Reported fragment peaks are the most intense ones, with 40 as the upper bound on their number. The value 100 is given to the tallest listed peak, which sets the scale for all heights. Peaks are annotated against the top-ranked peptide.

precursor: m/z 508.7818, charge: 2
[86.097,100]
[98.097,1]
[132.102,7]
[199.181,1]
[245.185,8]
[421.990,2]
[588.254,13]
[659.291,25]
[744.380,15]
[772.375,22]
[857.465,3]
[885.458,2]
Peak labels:
  132.102 y1
  245.185 y2
  588.254 b5
  659.291 b6
  772.375 b7
  885.458 b8
  744.380 a7
  857.465 a8
  86.097 Imm-L/I
Candidate sequences:
- NRMADAIIL (prob. 0.95)
Elemental formula: C43H77N13O13S; Monoisotopic mass: 1015.5485 Da; Precursor error: +0.6 ppm; Cleavages seen: 4 of 8; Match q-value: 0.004; Measured neutral mass: 1015.549 Da

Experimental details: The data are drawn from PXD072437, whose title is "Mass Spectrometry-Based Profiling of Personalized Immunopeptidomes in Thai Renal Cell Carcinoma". The analysed material came from Homo sapiens. Recorded for this sample: material: kidney tumour tissue; clinical group: renal cell carcinoma; extract: HLA class I immunopeptides (W6/32 immunoprecipitation); fraction: 5. Sample preparation did not include digestion with a protease. Instrument of acquisition: Q Exactive HF.